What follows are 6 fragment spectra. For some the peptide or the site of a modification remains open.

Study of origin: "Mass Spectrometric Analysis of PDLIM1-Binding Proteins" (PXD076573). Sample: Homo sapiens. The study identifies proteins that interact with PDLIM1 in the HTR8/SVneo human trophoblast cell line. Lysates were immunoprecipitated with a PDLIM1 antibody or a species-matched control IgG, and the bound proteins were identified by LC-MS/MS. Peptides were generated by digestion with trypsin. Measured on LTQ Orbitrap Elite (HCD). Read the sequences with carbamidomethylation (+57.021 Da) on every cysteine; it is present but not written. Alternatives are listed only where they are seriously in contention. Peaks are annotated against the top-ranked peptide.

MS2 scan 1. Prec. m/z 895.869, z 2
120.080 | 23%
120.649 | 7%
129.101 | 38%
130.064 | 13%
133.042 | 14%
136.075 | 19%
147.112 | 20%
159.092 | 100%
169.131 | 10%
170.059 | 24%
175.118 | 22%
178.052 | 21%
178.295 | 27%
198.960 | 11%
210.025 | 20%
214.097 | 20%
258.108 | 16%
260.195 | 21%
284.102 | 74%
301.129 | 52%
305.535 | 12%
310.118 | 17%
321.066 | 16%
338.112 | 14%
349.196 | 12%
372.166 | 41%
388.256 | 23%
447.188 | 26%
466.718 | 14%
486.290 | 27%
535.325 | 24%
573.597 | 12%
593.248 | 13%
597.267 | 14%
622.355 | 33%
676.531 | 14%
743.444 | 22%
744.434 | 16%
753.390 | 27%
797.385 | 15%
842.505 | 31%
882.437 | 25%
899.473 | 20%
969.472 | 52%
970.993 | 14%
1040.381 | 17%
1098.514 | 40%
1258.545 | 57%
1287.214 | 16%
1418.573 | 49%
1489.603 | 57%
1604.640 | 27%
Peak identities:
147.112  y1 +K
260.195  y2 +L
388.256  y3 +Q
535.325  y4 +F
622.355  y5 +S
753.390  y6 +M
882.437  y7 +E
969.472  y8 +S
1098.514  y9 +E
1258.545  y10 +C
1418.573  y11 +C
1489.603  y12 +A
301.129  b2 +WN
372.166  b3 +A
129.101  y1-H2O
284.102  b2-NH3
321.066  int(CC)
120.080  immonium F
133.042  immonium C(cam)
159.092  immonium W
Proposed sequence: WNACCESEMSFQLK isolated at M+1 - firm, 99%
Molecular formula: C75H112N20O25S3

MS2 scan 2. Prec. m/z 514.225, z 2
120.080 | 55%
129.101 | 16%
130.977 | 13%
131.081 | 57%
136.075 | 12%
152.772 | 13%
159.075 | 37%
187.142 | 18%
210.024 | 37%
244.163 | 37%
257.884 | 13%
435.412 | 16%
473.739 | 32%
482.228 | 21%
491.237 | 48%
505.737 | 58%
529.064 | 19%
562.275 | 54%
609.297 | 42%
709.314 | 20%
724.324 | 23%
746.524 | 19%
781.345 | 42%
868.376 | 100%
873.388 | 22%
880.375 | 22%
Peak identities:
781.345  y6
868.376  y7 +S
159.075  b2 +GT
131.081  a2
Proposed sequence: GTSCGKTCR isolated at M+1 - tentative, 45%

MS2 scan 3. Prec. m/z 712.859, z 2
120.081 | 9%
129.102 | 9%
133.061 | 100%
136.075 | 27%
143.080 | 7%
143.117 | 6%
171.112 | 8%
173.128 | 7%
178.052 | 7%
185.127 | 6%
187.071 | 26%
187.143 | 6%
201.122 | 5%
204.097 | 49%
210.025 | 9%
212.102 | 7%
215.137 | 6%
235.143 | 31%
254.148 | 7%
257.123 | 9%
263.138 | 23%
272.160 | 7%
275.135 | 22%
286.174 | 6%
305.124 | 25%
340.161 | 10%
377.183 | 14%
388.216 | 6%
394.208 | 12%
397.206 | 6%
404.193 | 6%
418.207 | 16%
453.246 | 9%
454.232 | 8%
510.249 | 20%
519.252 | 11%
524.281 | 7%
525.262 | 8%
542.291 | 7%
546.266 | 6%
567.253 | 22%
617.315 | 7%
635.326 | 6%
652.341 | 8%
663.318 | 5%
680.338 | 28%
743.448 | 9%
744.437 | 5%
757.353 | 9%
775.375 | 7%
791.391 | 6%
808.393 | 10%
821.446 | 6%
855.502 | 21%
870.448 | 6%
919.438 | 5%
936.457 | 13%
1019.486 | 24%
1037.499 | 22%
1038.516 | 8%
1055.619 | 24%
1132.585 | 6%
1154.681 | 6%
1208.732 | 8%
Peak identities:
808.393  y7
1037.499  y10 +SAA
519.252  y10²⁺
129.102  y1-H2O
791.391  y7-NH3
1019.486  y10-H2O
510.249  y10-H2O²⁺
546.266  y11-NH3²⁺
120.081  immonium F
Proposed sequence: MALASAAPGSIFCK isolated at M+1 - speculative, 20% / HGPLGSGGVVDAAMR isolated at M+1 - speculative, 15%
The evidence is split between these peptides.

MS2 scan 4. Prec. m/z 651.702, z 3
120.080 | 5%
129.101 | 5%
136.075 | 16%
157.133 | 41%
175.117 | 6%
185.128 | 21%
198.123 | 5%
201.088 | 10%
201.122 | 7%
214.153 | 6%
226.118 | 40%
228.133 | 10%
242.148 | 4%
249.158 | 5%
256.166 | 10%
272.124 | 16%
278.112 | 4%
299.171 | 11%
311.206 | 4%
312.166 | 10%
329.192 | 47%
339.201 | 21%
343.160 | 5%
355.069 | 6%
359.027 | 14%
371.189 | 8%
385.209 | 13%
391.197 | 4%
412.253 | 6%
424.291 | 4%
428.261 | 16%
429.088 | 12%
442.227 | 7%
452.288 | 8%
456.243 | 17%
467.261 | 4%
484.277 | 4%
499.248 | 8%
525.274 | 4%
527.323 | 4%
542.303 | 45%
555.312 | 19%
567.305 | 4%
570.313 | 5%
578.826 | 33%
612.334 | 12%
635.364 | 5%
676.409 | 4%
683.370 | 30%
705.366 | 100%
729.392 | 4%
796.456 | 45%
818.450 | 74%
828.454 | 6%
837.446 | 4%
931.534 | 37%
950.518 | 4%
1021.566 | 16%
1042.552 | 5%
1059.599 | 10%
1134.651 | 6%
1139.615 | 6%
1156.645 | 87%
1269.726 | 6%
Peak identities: none made
Proposed sequence: no confident match

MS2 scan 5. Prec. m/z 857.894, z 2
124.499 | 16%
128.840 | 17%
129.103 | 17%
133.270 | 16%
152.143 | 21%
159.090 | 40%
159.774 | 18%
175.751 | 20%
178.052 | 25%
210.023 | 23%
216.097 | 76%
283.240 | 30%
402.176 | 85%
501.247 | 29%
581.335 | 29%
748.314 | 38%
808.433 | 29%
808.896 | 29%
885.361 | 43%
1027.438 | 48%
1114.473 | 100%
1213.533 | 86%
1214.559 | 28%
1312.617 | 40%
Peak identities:
1213.533  y9
1312.617  y10 +V
216.097  b3 +GGT
Proposed sequence: GGTGEVHCEKVQCPR isolated at M+1 - speculative, 35%

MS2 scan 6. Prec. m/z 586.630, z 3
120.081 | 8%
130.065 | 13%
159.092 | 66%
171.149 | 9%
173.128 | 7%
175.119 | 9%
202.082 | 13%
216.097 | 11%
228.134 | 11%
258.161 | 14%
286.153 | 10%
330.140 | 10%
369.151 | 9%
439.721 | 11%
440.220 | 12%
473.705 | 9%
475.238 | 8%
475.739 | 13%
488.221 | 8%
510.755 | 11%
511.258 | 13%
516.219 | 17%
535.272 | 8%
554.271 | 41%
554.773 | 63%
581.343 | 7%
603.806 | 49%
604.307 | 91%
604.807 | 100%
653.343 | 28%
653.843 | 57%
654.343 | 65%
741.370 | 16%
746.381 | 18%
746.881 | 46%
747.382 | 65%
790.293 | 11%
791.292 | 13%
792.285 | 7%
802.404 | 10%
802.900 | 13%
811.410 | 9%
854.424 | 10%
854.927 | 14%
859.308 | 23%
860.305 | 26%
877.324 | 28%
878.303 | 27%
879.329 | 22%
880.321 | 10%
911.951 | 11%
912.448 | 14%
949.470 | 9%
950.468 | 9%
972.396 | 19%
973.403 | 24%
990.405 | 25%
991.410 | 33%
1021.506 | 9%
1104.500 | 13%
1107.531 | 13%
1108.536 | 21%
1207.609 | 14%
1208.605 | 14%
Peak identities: none made
Proposed sequence: not identified